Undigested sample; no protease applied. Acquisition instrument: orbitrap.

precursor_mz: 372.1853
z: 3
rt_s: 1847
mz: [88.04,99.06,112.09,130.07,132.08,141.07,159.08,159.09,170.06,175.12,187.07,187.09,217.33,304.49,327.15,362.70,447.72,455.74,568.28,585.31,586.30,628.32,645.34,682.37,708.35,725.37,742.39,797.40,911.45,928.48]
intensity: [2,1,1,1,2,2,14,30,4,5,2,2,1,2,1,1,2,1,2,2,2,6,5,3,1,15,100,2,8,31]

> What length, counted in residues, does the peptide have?
Its length is 9 residues.

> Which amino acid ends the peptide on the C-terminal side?
R, that is, arginine.

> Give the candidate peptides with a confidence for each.
- DAWPGQRER [high]

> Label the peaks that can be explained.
{"88.04": "a1", "112.09": "immonium R-17", "159.08": "a2", "159.09": "immonium W", "175.12": "y1", "187.07": "b2", "362.70": "y6-18(2+)", "455.74": "y7-18(2+)", "568.28": "internal-PGQRE", "628.32": "y5-17", "645.34": "y5", "725.37": "y6-17", "742.39": "y6", "911.45": "y7-17", "928.48": "y7"}

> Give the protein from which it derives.
Sterol regulatory element-binding protein 2 (SREBF2, Q12772), residues 1072 to 1080.

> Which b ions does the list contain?
b2.

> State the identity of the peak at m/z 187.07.
The identity of the m/z 187.07 peak is b2: the first 2 residues (DA), charge 1+.